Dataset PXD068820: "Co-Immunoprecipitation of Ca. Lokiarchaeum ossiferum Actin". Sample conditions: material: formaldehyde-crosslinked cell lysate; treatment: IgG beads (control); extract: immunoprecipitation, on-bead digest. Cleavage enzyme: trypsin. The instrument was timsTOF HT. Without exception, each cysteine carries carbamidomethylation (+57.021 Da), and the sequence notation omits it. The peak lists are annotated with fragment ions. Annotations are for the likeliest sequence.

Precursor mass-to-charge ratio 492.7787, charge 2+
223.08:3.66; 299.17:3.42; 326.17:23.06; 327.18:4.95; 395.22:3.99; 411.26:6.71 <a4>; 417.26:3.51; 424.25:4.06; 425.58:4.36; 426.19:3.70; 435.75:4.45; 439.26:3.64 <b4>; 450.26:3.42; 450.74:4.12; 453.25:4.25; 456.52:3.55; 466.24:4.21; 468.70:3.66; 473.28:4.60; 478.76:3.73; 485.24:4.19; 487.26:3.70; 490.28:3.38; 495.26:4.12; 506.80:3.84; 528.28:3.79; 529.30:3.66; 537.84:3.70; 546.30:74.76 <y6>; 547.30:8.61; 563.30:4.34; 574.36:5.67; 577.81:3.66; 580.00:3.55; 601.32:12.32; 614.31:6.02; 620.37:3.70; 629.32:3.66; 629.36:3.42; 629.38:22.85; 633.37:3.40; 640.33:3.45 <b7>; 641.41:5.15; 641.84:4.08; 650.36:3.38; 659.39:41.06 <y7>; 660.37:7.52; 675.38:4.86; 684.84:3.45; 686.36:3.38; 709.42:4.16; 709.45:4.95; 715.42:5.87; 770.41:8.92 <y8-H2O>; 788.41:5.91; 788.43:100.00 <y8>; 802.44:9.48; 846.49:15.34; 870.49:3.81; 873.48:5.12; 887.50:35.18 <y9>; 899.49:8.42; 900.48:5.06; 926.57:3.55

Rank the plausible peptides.
1. PVEIGGSLGR (0.99)